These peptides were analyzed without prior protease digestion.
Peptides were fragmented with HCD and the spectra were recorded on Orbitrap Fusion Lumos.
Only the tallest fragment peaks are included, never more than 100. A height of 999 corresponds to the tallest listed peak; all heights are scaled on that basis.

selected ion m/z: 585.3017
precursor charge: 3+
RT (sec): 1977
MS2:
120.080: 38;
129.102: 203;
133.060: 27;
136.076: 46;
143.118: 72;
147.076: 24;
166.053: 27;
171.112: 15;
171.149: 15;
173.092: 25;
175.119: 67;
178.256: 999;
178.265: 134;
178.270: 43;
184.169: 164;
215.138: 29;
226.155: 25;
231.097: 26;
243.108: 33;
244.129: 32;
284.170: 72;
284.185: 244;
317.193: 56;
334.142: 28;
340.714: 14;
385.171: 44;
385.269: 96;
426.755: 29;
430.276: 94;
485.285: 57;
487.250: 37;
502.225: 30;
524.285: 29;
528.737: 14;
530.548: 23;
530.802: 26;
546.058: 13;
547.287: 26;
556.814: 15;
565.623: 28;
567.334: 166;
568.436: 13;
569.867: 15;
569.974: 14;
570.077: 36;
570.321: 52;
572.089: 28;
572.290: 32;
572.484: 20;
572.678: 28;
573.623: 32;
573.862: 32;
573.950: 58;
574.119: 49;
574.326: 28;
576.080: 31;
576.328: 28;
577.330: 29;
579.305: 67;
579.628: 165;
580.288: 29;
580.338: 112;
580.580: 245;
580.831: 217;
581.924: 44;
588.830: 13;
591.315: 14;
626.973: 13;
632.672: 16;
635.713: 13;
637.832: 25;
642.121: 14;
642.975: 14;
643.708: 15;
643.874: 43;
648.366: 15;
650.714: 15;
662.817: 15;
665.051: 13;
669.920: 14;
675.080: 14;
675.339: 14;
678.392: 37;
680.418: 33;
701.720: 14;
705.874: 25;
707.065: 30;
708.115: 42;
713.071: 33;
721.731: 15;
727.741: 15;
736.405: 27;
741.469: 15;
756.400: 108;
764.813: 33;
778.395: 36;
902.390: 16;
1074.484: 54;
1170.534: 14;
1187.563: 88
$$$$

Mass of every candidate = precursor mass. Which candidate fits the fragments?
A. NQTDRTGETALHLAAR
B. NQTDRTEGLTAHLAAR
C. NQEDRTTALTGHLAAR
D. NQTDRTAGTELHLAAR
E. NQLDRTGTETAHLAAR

Best fit: A
Matched ions (b and y): 17 for A, 14 for B, 9 for C, 15 for D and 9 for E.

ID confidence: 0.99
Ions assigned: 175.119 [y(1)], 317.193 [y(3)], 430.276 [y(4)], 567.334 [y(5)], 284.170 [y(5)(2+)], 680.418 [y(6)], 340.714 [y(6)(2+)], 426.755 [y(8)(2+)], 648.366 [y(12)(2+)], 705.874 [y(13)(2+)], 756.400 [y(14)(2+)], 547.287 [y(15)(3+)], 243.108 [b(2)], 902.390 [b(8)], 502.225 [b(9)(2+)], 1074.484 [b(10)], 1187.563 [b(11)], 662.817 [b(12)(2+)], 528.737 [b(10)-18(2+)], 1170.534 [b(11)-17], 579.628 [precursor-17(3+)]